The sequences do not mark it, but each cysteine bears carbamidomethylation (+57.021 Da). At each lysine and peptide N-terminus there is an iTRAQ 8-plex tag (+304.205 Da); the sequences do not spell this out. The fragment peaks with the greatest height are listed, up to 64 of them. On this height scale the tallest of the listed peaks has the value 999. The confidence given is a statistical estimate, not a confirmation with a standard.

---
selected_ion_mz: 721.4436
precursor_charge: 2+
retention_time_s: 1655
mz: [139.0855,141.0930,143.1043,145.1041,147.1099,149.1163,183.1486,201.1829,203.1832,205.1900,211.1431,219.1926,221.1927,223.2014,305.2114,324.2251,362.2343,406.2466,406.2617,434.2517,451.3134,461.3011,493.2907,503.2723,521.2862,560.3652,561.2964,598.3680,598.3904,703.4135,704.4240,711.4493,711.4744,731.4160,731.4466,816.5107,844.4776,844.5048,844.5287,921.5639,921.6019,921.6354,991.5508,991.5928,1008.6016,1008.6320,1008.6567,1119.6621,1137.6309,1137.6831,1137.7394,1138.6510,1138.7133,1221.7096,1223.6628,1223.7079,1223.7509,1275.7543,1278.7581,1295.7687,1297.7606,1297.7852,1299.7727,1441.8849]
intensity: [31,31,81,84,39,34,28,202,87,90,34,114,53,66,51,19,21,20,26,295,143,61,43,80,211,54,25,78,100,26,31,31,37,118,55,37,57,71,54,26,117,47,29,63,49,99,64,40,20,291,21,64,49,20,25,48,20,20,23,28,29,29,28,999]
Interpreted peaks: y1 451.31; y2 598.39; y3 711.47; y5 921.60; y5^2+ 461.30; y6 1008.63; b1 434.25; b2 521.29; b4 731.42; b5 844.50; b6 991.59; b2-18 503.27; a1 406.26; a2 493.29; a5 816.51; p 1441.88; internal PLL 324.23; whole tag 305.21
Call: ESPLLFK
Reliability: near certain
Lower-ranked matches: none
Mods: only the fixed ones | Molecular formula: C54[13C]14H112N14[15N]2O17 | Mass error: -5.2 ppm | Share of listed intensity explained: 52% | Cleavages seen: 5 of 6 | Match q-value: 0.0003 | Source protein: FERM domain-containing protein (MSN, A0ABI7X2K5) | Protein positions: 149-155 | Observed mass: 1440.873 Da

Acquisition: Organism: Felis catus. The sample: time: 7 days post-infection. Enzyme used for proteolysis: trypsin. Instrument of acquisition: TripleTOF 5600.